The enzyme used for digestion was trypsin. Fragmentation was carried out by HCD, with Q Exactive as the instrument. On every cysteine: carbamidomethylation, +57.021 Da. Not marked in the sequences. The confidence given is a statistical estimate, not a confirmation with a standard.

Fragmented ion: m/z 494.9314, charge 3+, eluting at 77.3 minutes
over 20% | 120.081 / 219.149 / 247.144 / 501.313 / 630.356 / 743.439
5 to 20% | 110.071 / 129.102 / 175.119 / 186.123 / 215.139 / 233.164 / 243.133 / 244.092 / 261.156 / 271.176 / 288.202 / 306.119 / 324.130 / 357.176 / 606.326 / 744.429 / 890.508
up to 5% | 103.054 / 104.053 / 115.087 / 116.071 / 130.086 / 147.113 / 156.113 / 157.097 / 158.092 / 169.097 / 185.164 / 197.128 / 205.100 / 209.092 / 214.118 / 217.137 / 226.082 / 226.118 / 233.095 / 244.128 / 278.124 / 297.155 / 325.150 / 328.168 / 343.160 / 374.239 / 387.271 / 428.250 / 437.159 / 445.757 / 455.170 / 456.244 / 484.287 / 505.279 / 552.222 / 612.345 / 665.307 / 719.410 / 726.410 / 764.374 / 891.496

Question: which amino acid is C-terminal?
Lysine, written K.

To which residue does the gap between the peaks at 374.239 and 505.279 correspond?
That is a gap of 131.040, so it matches methionine (M) (residue mass 131.040).

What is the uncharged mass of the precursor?
With 1.00728 as the proton mass, (m/z − 1.00728) × 3 = 1481.772 Da.

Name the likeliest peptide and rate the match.
EGHMPLVLTMINK
Estimated confidence: very strong

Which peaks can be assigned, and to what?
110.07 → Imm-H
324.13 → b3
261.16 → y2
306.12 → b3-H2O
129.10 → y1-H2O
606.33 → y5
455.17 → b4
665.31 → b6
719.41 → y6
764.37 → b7
104.05 → Imm-M
374.24 → y3
437.16 → b4-H2O
505.28 → y4
147.11 → y1
244.13 → y2-NH3
130.09 → y1-NH3
552.22 → b5
Likely co-fragmented peptide: VFLENVIR, charge 2, m/z 495.29; its peaks: y1 175.12, b2 247.14, y2 288.20, y3 387.27, y4 501.31, y5 630.36, y6 743.44, y7 890.51